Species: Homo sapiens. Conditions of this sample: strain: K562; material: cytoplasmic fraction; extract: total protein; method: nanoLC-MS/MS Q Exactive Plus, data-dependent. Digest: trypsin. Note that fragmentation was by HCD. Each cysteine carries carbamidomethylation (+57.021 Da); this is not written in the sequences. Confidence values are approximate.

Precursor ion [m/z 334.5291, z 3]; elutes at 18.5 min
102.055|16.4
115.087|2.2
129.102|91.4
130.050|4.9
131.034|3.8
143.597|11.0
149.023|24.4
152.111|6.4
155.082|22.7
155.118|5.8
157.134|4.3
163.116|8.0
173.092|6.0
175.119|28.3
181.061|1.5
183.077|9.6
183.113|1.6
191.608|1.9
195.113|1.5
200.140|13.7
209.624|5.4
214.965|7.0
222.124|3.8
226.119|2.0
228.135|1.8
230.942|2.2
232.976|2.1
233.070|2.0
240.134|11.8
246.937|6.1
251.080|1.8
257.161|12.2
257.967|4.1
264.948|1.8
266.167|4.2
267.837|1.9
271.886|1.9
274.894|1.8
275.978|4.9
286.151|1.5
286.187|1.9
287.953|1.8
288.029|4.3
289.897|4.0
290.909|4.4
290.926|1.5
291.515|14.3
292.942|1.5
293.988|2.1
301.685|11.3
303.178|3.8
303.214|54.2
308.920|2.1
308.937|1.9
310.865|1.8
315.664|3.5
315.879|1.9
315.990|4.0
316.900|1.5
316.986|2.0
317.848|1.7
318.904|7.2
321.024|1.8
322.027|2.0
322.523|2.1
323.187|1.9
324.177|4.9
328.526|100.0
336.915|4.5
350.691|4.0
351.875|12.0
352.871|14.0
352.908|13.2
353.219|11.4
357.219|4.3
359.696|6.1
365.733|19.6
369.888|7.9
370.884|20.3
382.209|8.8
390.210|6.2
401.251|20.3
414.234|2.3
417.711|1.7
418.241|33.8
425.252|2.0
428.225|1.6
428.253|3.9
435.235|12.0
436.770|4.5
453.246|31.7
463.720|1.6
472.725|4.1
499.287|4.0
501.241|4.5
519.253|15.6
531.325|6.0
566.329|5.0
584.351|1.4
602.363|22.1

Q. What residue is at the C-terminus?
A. R, arginine.

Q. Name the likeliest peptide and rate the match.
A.
1. EAAKALDKR	confident

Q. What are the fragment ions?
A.
175.119 y1
303.214 y2
152.111 y2++
418.241 y3
209.624 y3++
531.325 y4
266.167 y4++
602.363 y5
301.685 y5++
365.733 y6++
401.251 y7++
267.837 y7+++
436.770 y8++
291.515 y8+++
414.234 b8++
286.187 y2-NH3
143.597 y2-NH3++
257.161 y4-H2O++
357.219 y6-NH3++
428.253 y8-NH3++
183.077 b2-H2O
382.209 b4-H2O
191.608 b4-H2O++
453.246 b5-H2O
566.329 b6-H2O
102.055 a1
173.092 a2
328.526 precursor-H2O+++
200.140 AK internal